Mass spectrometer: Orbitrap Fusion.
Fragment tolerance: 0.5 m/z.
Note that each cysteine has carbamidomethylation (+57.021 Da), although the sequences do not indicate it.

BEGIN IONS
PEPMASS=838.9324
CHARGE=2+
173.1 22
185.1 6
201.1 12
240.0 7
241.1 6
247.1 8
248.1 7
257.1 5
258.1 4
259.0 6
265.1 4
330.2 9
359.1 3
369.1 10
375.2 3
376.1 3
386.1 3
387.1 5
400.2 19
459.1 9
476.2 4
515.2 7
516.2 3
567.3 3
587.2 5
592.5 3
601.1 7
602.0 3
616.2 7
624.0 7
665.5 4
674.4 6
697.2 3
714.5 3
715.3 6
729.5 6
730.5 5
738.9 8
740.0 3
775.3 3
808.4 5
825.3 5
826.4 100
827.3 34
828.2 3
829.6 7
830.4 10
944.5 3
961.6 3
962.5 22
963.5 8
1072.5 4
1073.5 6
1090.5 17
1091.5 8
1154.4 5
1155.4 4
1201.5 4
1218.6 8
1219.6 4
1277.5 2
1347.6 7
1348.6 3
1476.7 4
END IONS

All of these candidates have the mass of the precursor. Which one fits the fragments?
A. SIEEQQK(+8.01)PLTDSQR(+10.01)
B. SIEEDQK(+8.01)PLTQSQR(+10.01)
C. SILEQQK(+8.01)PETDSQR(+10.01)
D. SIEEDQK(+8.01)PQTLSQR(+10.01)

The answer is A.

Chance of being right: 99%
Assigned peaks: y7 at 826.4, y7 iso1 at 827.3, y8 at 962.5, a2 at 173.1, y3 at 400.2, y9 at 1090.5, b2 at 201.1, b3 at 330.2, b4 at 459.1, y10 at 1218.6, y12^2 at 738.9, y8 iso1 at 963.5, y9 iso1 at 1091.5, y5 at 616.2, y4 at 515.2, y6 at 729.5, y1 at 185.1, y9-17 at 1073.5, b6 at 715.3, y7-18 at 808.4, b5 at 587.2, y12 at 1476.7, y10-17 at 1201.5, y10 iso1 at 1219.6, y9-18 at 1072.5, y8-18 at 944.5, b6-18 at 697.2, y4 iso1 at 516.2, b11 at 1277.5